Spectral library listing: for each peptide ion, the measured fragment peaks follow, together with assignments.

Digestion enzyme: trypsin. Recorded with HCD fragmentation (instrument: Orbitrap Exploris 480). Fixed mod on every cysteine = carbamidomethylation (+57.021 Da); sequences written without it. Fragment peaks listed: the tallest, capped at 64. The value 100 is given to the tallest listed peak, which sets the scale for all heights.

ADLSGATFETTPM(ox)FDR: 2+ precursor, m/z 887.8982
129.1020	10	?
136.0754	8	?
147.1124	9	?
173.0918	8	internal AT
175.1186	31	y1+
187.0710	10	b2+
199.1808	15	?
201.0874	12	?
201.1235	7	internal LS
216.0966	7	internal SGA
227.1752	22	?
246.1561	9	?
272.1689	12	?
290.1462	7	y2+
298.2122	10	?
300.1563	18	b3+
381.2466	22	?
384.1519	15	?
387.1898	11	b4+
399.2605	18	?
402.1646	14	?
438.2721	7	?
444.2125	12	b5+
487.2481	8	a6+
497.2335	9	b6-H2O+
515.2466	13	b6+
551.3589	11	?
598.2834	17	b7-H2O+
616.2939	13	b7+
617.3027	21	y5-CH4SO+
641.3748	33	?
681.2997	75	y5+
718.3508	13	y6-CH4SO+
745.3466	8	b8-H2O+
782.3434	29	y6+
819.3967	13	y7-CH4SO+
841.4902	7	?
870.4581	10	?
879.4161	9	?
883.3926	49	y7+
948.4478	23	y8-CH4SO+
1010.5334	9	?
1012.4363	53	y8+
1013.4921	17	?
1014.5343	18	?
1039.4691	12	?
1059.4821	7	?
1095.5039	21	y9-CH4SO+
1145.5819	19	?
1159.5071	65	y9+
1196.5601	29	y10-CH4SO+
1207.5466	63	?
1208.5244	8	?
1260.5560	72	y10+
1264.5676	100	?
1264.9087	7	?
1324.6125	16	y12-CH4SO+
1325.6331	7	?
1331.6227	30	?
1377.6432	21	?
1388.6180	26	y12+
1475.6467	20	y13+
1478.7178	8	?
1549.7368	11	?
P(correct): 0.99

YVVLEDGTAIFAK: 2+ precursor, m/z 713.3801
101.0709	28	?
102.0553	16	imm. E
110.0712	25	?
120.0806	38	imm. F
129.1021	34	y1-H2O+
136.0757	76	imm. Y
147.1129	40	y1+
157.1340	20	?
169.1335	38	?
172.0715	67	?
175.1190	23	?
185.1288	24	?
185.1649	47	?
187.1080	21	?
187.1446	17	?
197.1279	32	?
200.1035	16	?
201.1230	57	y2-NH3+
213.1602	33	?
215.1388	22	?
229.1185	21	?
230.1136	16	internal GTA
235.1441	94	a2+
242.1496	17	?
243.1344	20	?
244.0924	21	?
249.1601	15	?
263.1390	85	b2+
285.1560	62	?
299.1716	14	?
343.2342	21	?
357.2502	23	?
362.2095	33	b3+
365.2181	14	y3+
553.3448	100	?
564.3103	20	?
570.8061	16	?
571.2989	21	?
582.3176	32	y11++
588.2681	17	?
600.3076	15	?
614.2768	16	?
668.3544	17	?
685.3720	17	?
695.4025	46	?
707.4061	15	y7+
755.4022	17	?
818.3113	14	?
821.3797	14	?
822.4290	29	y8+
841.4799	32	?
883.4595	39	?
899.5211	23	?
944.4810	29	?
950.4261	24	?
951.4756	57	y9+
954.5621	16	?
997.5485	14	?
998.5781	15	?
1064.5656	53	y10+
1127.6267	16	?
1140.6033	91	?
1163.6246	52	y11+
1164.6139	31	?
P(correct): 0.90

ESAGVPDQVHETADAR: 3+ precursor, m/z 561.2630
101.0707	9	imm. Q
102.0548	10	a1+
110.0711	60	imm. H
129.1020	23	?
147.1134	7	?
171.0763	10	?
175.1186	22	y1+
180.1017	8	?
187.1439	55	?
189.0869	10	a2+
193.1089	6	?
199.0710	15	b2-H2O+
204.0775	6	?
215.1392	16	?
217.0823	8	b2+
221.1023	13	?
224.1023	9	?
239.1136	22	?
246.1555	58	y2+
252.0993	6	?
270.1080	15	b3-H2O+
272.1619	6	?
285.1005	14	?
299.1349	7	?
304.1601	11	?
327.1292	38	b4-H2O+
341.1443	21	internal PDQ
352.1972	13	?
398.2031	21	?
409.2236	6	?
440.2183	6	?
505.2423	7	y9-NH3++
529.2557	63	?
533.2606	9	y5+
552.2625	6	?
571.2705	7	y10++
577.2770	7	?
595.2825	14	?
601.3030	17	?
619.7905	100	y11++
631.3041	11	?
662.3082	13	y6+
669.3318	6	y12++
672.3407	11	?
706.3231	6	?
708.3680	10	?
714.3744	7	?
716.3486	6	?
771.3974	25	?
772.3520	9	?
773.3628	16	?
778.3380	8	?
799.3680	32	y7+
837.4074	33	?
842.3988	12	?
860.4036	15	?
884.4815	25	?
898.4366	12	y8+
906.3975	39	?
920.4506	21	?
984.4441	19	?
985.4615	8	?
993.4238	24	?
1238.5990	6	?
P(correct): 0.99

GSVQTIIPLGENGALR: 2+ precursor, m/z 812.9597
101.0709	3	imm. Q
120.0806	2	?
129.1022	3	?
136.0755	2	?
169.1337	2	?
175.1188	4	y1+
197.1284	2	internal TI-H2O
212.1027	2	internal QT-H2O
215.1396	2	internal TI
226.1184	8	b3-H2O+
228.1337	5	internal VQ
230.1132	2	internal QT
244.1292	4	b3+
261.1560	3	?
312.1536	2	?
325.1882	2	internal QTI-H2O
327.1685	2	?
343.1975	2	internal QTI
372.1872	4	b4+
422.2396	3	?
423.2321	2	?
437.2106	2	?
440.2516	6	?
455.2237	6	b5-H2O+
456.2124	1	b5-NH3+
473.2342	6	b5+
523.2877	2	?
530.3022	2	y5+
540.3145	2	?
541.3014	2	?
550.2974	4	?
551.2842	4	?
558.3249	2	a6+
568.3083	18	b6-H2O+
569.3002	10	?
586.3187	7	b6+
642.3541	2	?
654.3881	1	?
657.3833	2	?
663.3869	2	?
664.3723	2	?
681.3934	6	b7-H2O+
682.3845	7	?
699.4071	3	b7+
713.3949	2	?
714.3967	8	?
714.8743	2	?
715.3801	2	?
716.3683	5	y7+
797.4067	2	?
804.4281	2	?
828.4670	4	?
909.4868	2	?
926.5043	100	y9+
943.4961	9	?
959.4912	2	?
1039.5884	40	y10+
1056.5791	6	?
1106.5560	2	?
1152.6720	12	y11+
1185.6178	6	?
1253.7206	11	y12+
1381.7825	2	y13+
1382.7615	1	?
P(correct): 0.90

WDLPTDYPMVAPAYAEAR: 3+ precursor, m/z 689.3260
104.0527	5	imm. M
120.0806	4	?
130.0653	3	?
136.0756	17	imm. Y
141.1021	9	internal AP-CO
143.1181	2	internal VA-CO
159.0913	6	imm. W
169.0969	13	internal AP
171.1130	2	internal VA
175.1190	5	y1+
185.1293	2	?
201.1041	3	?
207.1132	2	internal AY-CO
229.0964	5	?
235.1073	5	internal AY
246.1553	9	y2+
285.0868	4	?
296.1245	2	internal PTD-H2O
302.1130	14	b2+
314.1347	6	internal PTD
328.1678	5	internal PMV
332.1601	2	y6-NH3++
348.1914	4	?
375.1984	3	y3+
389.1973	25	y7++
399.2090	3	?
415.1935	5	b3+
424.7149	4	y8++
427.2202	2	internal DLPT
444.2261	3	?
446.2387	7	y4+
449.2012	4	?
472.2898	2	?
477.1961	5	internal PTDY
494.7218	5	?
533.3242	2	?
543.2906	4	?
575.3097	3	?
609.2990	18	y5+
680.3350	17	y6+
692.3316	3	?
705.2979	4	?
728.3224	6	b6+
732.3057	2	?
760.3441	2	?
777.3878	100	y7+
791.4155	3	?
792.4536	3	?
804.3416	3	?
816.4730	2	?
846.3820	2	?
848.4238	33	y8+
863.3928	3	a7+
873.3781	4	b7-H2O+
874.3561	4	?
891.3853	25	b7+
947.4934	17	y9+
988.4384	4	b8+
1065.6415	12	?
1078.5331	7	y10+
1101.4733	2	b9-H2O+
1119.4808	17	b9+
1175.5850	9	y11+
1218.5404	3	b10+
P(correct): 0.99